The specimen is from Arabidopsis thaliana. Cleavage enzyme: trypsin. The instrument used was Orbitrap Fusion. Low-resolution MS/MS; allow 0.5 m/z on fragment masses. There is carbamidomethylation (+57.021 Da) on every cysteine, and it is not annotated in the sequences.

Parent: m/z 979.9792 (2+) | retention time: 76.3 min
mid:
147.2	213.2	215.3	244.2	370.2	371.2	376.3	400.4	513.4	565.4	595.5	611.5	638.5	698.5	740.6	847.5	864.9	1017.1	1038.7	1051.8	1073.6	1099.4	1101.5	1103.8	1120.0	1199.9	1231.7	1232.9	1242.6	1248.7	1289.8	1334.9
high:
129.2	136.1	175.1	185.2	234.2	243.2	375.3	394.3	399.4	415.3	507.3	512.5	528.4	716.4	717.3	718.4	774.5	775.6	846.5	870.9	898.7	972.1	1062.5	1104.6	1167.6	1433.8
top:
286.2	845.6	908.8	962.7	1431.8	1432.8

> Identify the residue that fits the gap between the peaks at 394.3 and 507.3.
Peak-to-peak difference 113.0; matches leucine or isoleucine (L/I), residue mass 113.1.

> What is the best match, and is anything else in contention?
- ADVIEPSWTDPQLICSK - 99%

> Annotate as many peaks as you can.
147.2,y1
234.2,y2
394.3,y3
507.3,y4
845.6,y7
1431.8,y12
716.4,y12++
286.2,b3
399.4,b4
528.4,b5
129.2,y1-H2O
846.5,y7 13C
1432.8,y12 13C

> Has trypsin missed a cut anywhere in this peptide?
None present.

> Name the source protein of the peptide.
Beta-fructofuranosidase, insoluble isoenzyme CWINV1 (CWINV1, Q43866), residues 428 to 444 (shared; other genes: 4).

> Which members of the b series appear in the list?
b3, b4 and b5.